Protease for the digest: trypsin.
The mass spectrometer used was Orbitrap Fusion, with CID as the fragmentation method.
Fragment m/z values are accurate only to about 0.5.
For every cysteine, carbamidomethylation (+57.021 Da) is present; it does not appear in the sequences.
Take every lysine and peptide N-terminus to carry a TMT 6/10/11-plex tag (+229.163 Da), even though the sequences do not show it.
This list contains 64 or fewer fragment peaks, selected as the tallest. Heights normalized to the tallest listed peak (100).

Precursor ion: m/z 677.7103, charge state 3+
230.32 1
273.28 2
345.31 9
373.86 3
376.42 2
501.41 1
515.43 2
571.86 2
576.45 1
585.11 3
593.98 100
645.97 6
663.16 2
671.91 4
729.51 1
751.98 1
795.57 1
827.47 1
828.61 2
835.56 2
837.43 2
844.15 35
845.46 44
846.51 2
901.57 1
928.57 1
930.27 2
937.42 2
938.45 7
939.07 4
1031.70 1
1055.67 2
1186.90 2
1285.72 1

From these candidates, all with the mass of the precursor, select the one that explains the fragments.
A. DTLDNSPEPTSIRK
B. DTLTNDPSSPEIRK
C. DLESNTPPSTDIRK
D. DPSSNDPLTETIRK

Final answer: D, DPSSNDPLTETIRK.

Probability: 99%
Fragment annotation:
345.31 → b1
373.86 → y4 2+
376.42 → y1
585.11 → y8-H2O 2+
593.98 → y8 2+
671.91 → prec-H2O 3+
844.15 → y13 2+
845.46 → b6
846.51 → b6 M+1
1055.67 → b8
1186.90 → y8
1285.72 → b10